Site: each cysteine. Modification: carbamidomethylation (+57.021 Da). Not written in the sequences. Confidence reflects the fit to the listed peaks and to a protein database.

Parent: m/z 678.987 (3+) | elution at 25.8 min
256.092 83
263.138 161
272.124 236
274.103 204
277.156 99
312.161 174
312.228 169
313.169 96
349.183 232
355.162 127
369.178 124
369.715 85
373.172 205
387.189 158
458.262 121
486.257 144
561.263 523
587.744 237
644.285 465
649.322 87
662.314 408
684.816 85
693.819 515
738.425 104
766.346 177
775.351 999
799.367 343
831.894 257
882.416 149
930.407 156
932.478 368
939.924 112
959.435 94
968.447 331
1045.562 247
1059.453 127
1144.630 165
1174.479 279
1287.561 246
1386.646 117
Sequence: VGDTLYVIDEMHTPDSSR, near certain, 99%
Mods: none; Calculated mass: 2033.9364 Da; Matched intensity: 82%; Backbone bonds with an ion: 14 of 17; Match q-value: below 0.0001; Species: Myxococcus xanthus; Neutral mass: 2033.939 Da
Fragment ions:
775.351 → y13++
561.263 → y5+
693.819 → y12++
644.285 → y11++
662.314 → y6+
799.367 → y7+
968.447 → y17++
1174.479 → y10+
831.894 → y14++
1287.561 → y11+
587.744 → y10++
272.124 → b3+
349.183 → y3+
373.172 → b4+
274.103 → int(GDT)
766.346 → y13-H2O++
263.138 → int(YV)
387.189 → int(GDTL)
930.407 → y8+
882.416 → y15++
486.257 → b5+
355.162 → b4-H2O+
1059.453 → y9+
458.262 → a5+
939.924 → y16++
277.156 → int(LY)
959.435 → y17-H2O++
649.322 → b6+
684.816 → y12-H2O++
256.092 → int(GDT-H2O)

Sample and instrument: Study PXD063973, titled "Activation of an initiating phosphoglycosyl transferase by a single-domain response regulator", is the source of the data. The sample under study is from Myxococcus xanthus DK 1622. Conditions of this sample: strain: DK1622 background; material: cells. Proteins were digested with trypsin. Precursors were fragmented using HCD; instrument: Orbitrap Exploris 480.